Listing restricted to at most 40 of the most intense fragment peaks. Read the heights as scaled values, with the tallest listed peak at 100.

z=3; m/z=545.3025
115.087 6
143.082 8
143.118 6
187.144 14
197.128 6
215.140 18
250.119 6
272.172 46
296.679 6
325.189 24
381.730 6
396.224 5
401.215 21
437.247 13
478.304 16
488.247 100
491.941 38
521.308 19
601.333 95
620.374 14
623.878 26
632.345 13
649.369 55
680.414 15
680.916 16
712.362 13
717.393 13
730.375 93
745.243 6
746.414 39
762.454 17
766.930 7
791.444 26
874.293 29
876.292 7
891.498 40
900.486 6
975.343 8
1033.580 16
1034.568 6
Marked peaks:
m/z 272.172: y2 +PR
m/z 401.215: y3 +E
m/z 488.247: y4 +S
m/z 601.333: y5 +L
m/z 730.375: y6 +E
m/z 900.486: y8 +GL
m/z 746.414: y14++
m/z 143.082: b2 +AA
m/z 521.308: b6
m/z 620.374: b7 +V
m/z 791.444: b9 +NG
m/z 1033.580: b11 +LE
m/z 712.362: y6-H2O
m/z 717.393: b8-NH3
m/z 115.087: a2
m/z 478.304: internal-PPALV
Best candidate: AAPPALVNGLELSEPR - 0.99
Modified residues: none
Monoisotopic mass: 1632.8835 Da
Mass error: +1.3 ppm
From protein: Deformed epidermal autoregulatory factor 1 homolog (DEAF1, O75398)
Position in protein: 436-451
Organism: Homo sapiens
Residues the ladder does not order: P3-L6, P15-R16

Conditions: Species of origin: Homo sapiens. Proteolysis: trypsin. Ion dissociation was performed by HCD.